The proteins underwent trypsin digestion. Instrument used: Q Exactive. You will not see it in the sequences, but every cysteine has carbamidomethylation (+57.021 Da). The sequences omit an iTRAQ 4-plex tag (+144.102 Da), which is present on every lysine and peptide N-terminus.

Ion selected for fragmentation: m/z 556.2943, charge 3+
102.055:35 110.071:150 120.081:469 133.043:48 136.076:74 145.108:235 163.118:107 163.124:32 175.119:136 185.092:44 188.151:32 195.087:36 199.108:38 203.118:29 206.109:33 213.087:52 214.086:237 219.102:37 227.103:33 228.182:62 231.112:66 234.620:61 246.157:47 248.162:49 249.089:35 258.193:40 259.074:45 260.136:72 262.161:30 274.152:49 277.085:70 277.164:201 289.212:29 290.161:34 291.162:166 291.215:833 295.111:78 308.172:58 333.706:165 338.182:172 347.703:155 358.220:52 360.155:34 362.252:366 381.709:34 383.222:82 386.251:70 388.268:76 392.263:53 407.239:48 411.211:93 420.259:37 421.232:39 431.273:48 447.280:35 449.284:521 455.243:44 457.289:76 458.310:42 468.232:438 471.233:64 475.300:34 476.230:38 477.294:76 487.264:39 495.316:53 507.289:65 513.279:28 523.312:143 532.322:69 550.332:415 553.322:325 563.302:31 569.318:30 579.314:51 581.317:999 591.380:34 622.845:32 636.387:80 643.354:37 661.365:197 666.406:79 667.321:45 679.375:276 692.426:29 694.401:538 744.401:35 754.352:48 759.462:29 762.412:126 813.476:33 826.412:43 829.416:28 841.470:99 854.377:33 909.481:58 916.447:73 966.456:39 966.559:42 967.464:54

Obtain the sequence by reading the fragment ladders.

The precursor is at m/z 556.2943, its charge is 3+, and its neutral mass is 1665.861 Da.

The y series is read from the C-terminus and starts from water plus a proton (19.018):
y1 291.215: +272.197 = K(+144.10)
y2 362.252: +71.037 = A
y3 449.284: +87.032 = S
y4 550.332: +101.048 = T
y5 679.375: +129.043 = E
y6 826.412: +147.037 = M(+15.99)
Going from the last y ion to the whole peptide (MH+): 840.46 = a gap of unknown composition

b ladder, starting at 1.007 for a proton, read from the N-terminus:
b1 274.152: +273.145 = E with the terminal +144.10
b2 411.211: +137.059 = H
b3 468.232: +57.021 = G
b4 581.317: +113.085 = L/I
b5 694.401: +113.084 = L/I
b6 841.470: +147.069 = F

Spectrum assigned to EHGLIFM[Oxidation]ETSAK (calc. 1665.864 Da). Note that the steps do not separate L from I.

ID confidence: very high, 99%
Fragment assignments: immonium E = 102.055 | immonium H = 110.071 | immonium F = 120.081 | tag ion = 145.108 | int HG = 195.087 | b2^2+ = 206.109 | b3^2+ = 234.620 | a1 = 246.157 | int M[Oxidation]E-28 = 249.089 | int M[Oxidation]E-18 = 259.074 | b1 = 274.152 | int M[Oxidation]E = 277.085 | b4^2+ = 291.162 | y1 = 291.215 | int FM[Oxidation] = 295.111 | int HGL = 308.172 | b5^2+ = 347.703 | y2 = 362.252 | b2 = 411.211 | y3-18 = 431.273 | y3 = 449.284 | b3 = 468.232 | y4-18 = 532.322 | y4 = 550.332 | a4 = 553.322 | b4-18 = 563.302 | b4 = 581.317 | y5-18 = 661.365 | a5 = 666.406 | y5 = 679.375 | b5 = 694.401 | y6-64 = 762.412 | a6 = 813.476 | y6 = 826.412 | b6 = 841.470 | y7-64 = 909.481